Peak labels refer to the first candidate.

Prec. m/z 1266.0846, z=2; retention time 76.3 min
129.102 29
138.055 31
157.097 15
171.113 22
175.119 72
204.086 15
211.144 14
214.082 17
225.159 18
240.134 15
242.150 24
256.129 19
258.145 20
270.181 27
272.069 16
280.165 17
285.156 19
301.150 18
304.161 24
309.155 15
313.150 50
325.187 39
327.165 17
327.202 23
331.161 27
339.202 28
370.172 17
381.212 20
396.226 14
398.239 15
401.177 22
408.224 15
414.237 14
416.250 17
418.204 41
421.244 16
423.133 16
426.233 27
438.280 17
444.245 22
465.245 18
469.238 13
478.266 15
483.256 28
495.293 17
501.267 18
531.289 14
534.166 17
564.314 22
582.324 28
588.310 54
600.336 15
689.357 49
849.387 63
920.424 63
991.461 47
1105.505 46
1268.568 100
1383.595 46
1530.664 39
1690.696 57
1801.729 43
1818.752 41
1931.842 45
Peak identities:
129.10 a2
157.10 b2
171.11 int(IG)
175.12 y1
240.13 int(IGS-H2O)
242.15 int(IQ)
258.15 int(IGS)
270.18 b3
285.16 int(GLN)
304.16 y2
327.20 b4
331.16 int(GSSV)
396.23 b5-H2O
401.18 y3-NH3
414.24 b5
418.20 y3
423.13 int(C[Carbamidomethyl]FD)
483.26 b6-H2O
501.27 b6
531.29 y4
582.32 b7-H2O
588.31 y5
600.34 b7
689.36 y6
849.39 y7
920.42 y8
991.46 y9
1105.51 y10
1268.57 y11
1383.60 y12
1530.66 y13
1690.70 y14
1801.73 y15-NH3
1818.75 y15
1931.84 y16
Match: GVIGSSVIQC[Carbamidomethyl]FDYNAAC[Carbamidomethyl]TGLNER, near certain
Modifications: carbamidomethylation on C10 and carbamidomethylation on C17
Error: -1.3 ppm
Share of listed intensity explained: 68%
Bonds covered: 21 of 22
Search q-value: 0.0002
Source protein: Coenzyme A disulfide reductase, putative (TDE_0153, Q73RD6)
Position in protein: 323-345
Protein's organism: Treponema denticola
Neutral mass: 2530.155 Da

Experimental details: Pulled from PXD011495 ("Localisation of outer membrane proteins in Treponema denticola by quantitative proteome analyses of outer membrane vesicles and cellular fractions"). Sample from Treponema denticola ATCC 35405. Experimental condition: strain: ATCC 35405. For digestion, trypsin was used. Note that the instrument was Q Exactive.